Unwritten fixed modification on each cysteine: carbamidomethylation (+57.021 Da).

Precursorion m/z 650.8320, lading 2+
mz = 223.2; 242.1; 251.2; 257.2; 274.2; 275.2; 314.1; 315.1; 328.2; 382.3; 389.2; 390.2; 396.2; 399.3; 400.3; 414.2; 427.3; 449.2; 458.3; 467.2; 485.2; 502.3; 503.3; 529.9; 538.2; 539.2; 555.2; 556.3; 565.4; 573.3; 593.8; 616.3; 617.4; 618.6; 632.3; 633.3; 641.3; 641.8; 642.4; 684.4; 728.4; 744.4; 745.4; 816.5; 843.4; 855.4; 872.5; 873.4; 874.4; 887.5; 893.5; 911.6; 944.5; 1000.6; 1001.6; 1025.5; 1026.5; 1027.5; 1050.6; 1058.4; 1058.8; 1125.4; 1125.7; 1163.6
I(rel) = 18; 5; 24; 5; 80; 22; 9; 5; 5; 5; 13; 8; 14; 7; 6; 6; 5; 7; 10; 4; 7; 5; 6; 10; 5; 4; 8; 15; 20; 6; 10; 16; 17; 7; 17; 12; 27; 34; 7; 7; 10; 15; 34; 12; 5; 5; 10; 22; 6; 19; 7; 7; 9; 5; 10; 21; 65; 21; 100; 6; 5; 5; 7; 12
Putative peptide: HIYAAGDDAVIR, probability 99%
Molecular formula: C57H89N17O18
Precursor mass error: -5.9 ppm
Protein: Eukaryotic translation initiation factor 3 subunit I (AB1Y20_000857, A0AB34KBL3)
Location: 196-207
Stretches of unproven order: G6-D7, A9-R12
Fragment annotation:
| m/z | ion |
|---|---|
| 458.3 | y4 |
| 573.3 | y5 |
| 745.4 | y7 |
| 816.5 | y8 |
| 887.5 | y9 |
| 1050.6 | y10 |
| 1163.6 | y11 |
| 251.2 | b2 |
| 414.2 | b3 |
| 485.2 | b4 |
| 556.3 | b5 |
| 728.4 | b7 |
| 843.4 | b8 |
| 396.2 | b3-H2O |
| 467.2 | b4-H2O |
| 538.2 | b5-H2O |
| 223.2 | a2 |
| 641.8 | precursor-H2O++ |

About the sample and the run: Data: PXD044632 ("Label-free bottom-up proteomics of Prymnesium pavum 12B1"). This one is from Prymnesium parvum. The peptides come from proteins digested with trypsin. The measurements used Orbitrap Fusion as the mass spectrometer and CID for fragmentation. The fragment scans are low resolution (about ±0.5 m/z).